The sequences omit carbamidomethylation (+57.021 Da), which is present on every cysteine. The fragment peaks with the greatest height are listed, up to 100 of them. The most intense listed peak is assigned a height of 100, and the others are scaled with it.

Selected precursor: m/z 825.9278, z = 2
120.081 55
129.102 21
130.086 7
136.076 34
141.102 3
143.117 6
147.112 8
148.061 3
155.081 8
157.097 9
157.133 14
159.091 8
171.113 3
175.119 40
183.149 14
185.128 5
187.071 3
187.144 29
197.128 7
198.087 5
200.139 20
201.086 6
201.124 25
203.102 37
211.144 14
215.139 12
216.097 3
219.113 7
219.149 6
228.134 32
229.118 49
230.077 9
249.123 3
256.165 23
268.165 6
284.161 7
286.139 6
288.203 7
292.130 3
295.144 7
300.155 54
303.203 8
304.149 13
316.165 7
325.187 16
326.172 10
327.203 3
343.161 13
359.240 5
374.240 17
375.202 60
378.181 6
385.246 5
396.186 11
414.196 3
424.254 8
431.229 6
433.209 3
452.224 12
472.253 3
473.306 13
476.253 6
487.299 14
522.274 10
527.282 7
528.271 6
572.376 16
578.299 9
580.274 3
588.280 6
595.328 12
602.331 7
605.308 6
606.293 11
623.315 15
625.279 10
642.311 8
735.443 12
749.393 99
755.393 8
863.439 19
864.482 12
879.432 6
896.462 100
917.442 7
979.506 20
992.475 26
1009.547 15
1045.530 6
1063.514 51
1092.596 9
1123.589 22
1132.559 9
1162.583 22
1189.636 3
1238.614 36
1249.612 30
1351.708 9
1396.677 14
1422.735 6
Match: VEAIDNIFPSINYR
P(correct): 0.99
Intensity explained: 44%; Bonds covered: 9 of 13; Measured neutral mass: 1649.841 Da; Residues whose order the peaks leave open: V1-E2, P9-I11, N12-Y13
Peak assignments: 896.46 y7 | 749.39 y6 | 375.20 int(NIF) | 120.08 imm. F | 300.16 b3 | 229.12 b2 | 175.12 y1 | 1238.61 y10 | 136.08 imm. Y | 201.12 a2 | 1123.59 y9 | 1009.55 y8 | 343.16 int(IDN) | 452.22 y3 | 625.28 b6-NH3 | 1351.71 y11 | 642.31 b6 | 755.39 b7 | 1422.74 y12 | 528.27 b5 | 879.43 y7-NH3 | 472.25 int(NIFP) | 414.20 int(AIDN)

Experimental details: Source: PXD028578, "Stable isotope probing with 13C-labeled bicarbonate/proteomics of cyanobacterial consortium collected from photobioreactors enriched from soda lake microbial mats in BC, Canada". The sample originates from Phormidium sp. OSCR. The peptides come from proteins digested with trypsin. Run on Q Exactive, fragmented with HCD.